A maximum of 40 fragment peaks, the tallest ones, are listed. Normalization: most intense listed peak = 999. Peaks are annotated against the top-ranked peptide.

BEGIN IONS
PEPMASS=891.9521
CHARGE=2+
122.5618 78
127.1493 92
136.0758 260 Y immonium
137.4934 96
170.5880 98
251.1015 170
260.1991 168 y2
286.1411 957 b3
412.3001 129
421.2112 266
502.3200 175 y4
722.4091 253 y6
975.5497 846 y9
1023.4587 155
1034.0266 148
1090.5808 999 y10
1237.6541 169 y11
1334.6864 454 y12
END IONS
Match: LGDYPFN[Deamidated]GPVGYLELK
Confidence in the match: near certain
Calculated monoisotopic mass: 1781.8876 Da
Backbone bonds with an ion: 8 of 15
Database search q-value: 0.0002
Measured neutral mass: 1781.890 Da

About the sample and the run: Species listed for the study: Spodoptera frugiperda and Trichoplusia ni. Conditions of this sample: strain: High Five; material: cells; extract: tryptic peptides, high pH reversed-phase prefractionated; method: MaxQuant Andromeda peak list, HCD FTMS. The digestion used trypsin. Multiply charged fragments may be listed at their singly charged m/z, since the data were charge-deconvoluted.